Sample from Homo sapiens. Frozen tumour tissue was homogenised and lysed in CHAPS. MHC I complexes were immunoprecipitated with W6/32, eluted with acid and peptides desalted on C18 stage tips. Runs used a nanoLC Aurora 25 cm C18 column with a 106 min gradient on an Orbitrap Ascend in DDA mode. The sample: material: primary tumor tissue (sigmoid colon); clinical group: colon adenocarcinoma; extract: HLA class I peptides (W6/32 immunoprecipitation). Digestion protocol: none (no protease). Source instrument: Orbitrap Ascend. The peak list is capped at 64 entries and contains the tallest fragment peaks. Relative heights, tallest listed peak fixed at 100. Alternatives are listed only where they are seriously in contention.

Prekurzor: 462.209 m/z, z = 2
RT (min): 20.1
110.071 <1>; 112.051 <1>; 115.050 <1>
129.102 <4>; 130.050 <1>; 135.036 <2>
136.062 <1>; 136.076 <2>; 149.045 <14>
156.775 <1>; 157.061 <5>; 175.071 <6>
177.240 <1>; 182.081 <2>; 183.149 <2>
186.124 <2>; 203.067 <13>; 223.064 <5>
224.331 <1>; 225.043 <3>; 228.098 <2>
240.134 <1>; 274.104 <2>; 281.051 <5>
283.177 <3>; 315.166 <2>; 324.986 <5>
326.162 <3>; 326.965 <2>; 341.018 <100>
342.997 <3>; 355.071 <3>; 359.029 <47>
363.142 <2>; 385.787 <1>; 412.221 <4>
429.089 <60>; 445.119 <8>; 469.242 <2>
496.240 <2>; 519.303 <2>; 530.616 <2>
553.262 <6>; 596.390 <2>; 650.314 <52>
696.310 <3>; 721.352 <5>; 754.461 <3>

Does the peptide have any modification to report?
No modification to report.

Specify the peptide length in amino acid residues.
Peptide length = 9 residues.

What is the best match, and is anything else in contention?
SDAPGKEGY (confidence 99%)

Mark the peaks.
136.076 = immonium Y; 175.071 = a_2; 182.081 = y_1; 203.067 = b_2; 274.104 = b_3; 283.177 = int(PGK); 315.166 = int(GKE); 412.221 = int(PGKE); 469.242 = int(PGKEG); 496.240 = y_4; 553.262 = y_5; 650.314 = y_6; 721.352 = y_7

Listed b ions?
b2 and b3.

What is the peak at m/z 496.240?
At m/z 496.240 the ion is y_4, which denotes the last 4 residues (KEGY), charge 1+.